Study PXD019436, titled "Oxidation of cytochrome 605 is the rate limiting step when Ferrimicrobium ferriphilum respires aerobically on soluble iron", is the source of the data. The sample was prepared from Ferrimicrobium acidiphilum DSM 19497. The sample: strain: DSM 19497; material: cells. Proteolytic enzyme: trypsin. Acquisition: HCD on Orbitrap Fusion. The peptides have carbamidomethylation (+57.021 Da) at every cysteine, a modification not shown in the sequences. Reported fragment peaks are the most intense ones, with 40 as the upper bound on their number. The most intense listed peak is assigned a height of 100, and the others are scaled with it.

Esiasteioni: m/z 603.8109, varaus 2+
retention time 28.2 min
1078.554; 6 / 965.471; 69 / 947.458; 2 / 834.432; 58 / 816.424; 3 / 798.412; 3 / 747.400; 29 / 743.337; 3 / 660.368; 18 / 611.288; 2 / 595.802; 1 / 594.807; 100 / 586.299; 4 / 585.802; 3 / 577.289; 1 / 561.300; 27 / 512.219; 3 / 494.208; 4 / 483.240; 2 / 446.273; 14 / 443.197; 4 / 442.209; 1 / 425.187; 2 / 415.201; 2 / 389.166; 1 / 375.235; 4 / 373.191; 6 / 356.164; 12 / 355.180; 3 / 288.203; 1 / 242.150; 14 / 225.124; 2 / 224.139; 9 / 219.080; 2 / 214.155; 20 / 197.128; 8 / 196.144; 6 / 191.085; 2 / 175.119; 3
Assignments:
175.119: y1 +R
288.203: y2 +L
375.235: y3 +S
446.273: y4 +A
561.300: y5 +D
660.368: y6 +V
747.400: y7 +S
834.432: y8 +S
965.471: y9 +M
483.240: y9++
1078.554: y10 +L
242.150: b2 +QL
373.191: b3 +M
816.424: y8-H2O
947.458: y9-H2O
224.139: b2-H2O
225.124: b2-NH3
355.180: b3-H2O
356.164: b3-NH3
442.209: b4-H2O
443.197: b4-NH3
743.337: b7-H2O
214.155: a2
594.807: precursor-H2O++
191.085: internal-MS-CO
219.080: internal-MS
389.166: internal-SSVD
Suggested sequence: QLMSSVDASLR
Match confidence: 0.99
PTMs: none
Molecular formula: C49H87N15O18S
Calculated monoisotopic mass: 1205.6074 Da
Mass error: -0.1 ppm
Matched intensity: 91%
Bonds covered: 10 of 10
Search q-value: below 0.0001
Organism: Ferrimicrobium acidiphilum
Neutral mass: 1205.607 Da